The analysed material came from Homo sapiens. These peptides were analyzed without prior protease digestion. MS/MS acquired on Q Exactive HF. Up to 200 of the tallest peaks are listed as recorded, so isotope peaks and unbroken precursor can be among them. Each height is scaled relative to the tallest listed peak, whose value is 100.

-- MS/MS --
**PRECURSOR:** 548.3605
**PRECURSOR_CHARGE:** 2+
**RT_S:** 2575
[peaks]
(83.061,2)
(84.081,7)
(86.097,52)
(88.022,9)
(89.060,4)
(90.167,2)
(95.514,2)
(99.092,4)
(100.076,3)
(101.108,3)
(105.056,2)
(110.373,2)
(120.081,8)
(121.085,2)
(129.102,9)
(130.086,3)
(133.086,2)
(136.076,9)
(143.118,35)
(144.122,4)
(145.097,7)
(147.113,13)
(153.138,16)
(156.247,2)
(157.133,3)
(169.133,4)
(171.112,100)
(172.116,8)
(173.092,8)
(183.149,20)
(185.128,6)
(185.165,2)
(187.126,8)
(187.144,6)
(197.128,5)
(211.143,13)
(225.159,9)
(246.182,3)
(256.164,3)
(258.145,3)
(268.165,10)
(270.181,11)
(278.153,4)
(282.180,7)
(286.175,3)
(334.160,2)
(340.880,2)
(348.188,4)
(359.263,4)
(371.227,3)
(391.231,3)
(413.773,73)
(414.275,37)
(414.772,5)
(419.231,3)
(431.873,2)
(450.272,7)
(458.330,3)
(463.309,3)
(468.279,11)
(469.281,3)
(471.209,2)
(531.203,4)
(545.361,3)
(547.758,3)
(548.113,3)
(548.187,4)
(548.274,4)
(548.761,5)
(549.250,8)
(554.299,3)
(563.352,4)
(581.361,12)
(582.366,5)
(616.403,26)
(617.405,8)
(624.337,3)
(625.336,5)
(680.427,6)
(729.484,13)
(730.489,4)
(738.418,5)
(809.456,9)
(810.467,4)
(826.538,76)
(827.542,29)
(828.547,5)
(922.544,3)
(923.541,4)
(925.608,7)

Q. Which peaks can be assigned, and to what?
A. 147.113 [y1+ +K]; 246.182 [y2+ +V]; 359.263 [y3+ +I]; 458.330 [y4+ +V]; 545.361 [y5+ +S]; 616.403 [y6+ +A]; 729.484 [y7+ +L]; 826.538 [y8+ +P]; 413.773 [y8++]; 925.608 [y9+ +V]; 463.309 [y9++]; 171.112 [b2+ +AV]; 270.181 [b3+ +V]; 129.102 [y1-H2O+]; 130.086 [y1-NH3+]; 143.118 [a2+]; 157.133 [internal-LA-CO]; 169.133 [internal-VP-CO]; 183.149 [internal-PL-CO]; 185.128 [internal-LA]; 197.128 [internal-VP]; 211.143 [internal-PL]; 258.145 [internal-ASV]; 282.180 [internal-PLA]; 371.227 [internal-LASV]; 468.279 [internal-PLASV]; 581.361 [internal-PLASVI]; 84.081 [Imm-K-NH3]; 86.097 [Imm-L/I]; 101.108 [Imm-K]; 144.122 [a2+ isotope]; 172.116 [b2+ isotope]; 414.275 [y8++ isotope]; 469.281 [internal-PLASV isotope]; 582.366 [internal-PLASVI isotope]; 617.405 [y6+ isotope]; 730.489 [y7+ isotope]; 827.542 [y8+ isotope]; 828.547 [y8+ 2nd isotope]

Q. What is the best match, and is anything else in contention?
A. AVVPLASVIVK
How sure: 99%
Runners-up: none found

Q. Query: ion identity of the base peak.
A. The annotation at m/z 171.112 is b2+, which stands for the first 2 residues (AV), charge 1+.

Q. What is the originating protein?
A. Integrator complex subunit 13 (INTS13, Q9NVM9), residues 473 to 483.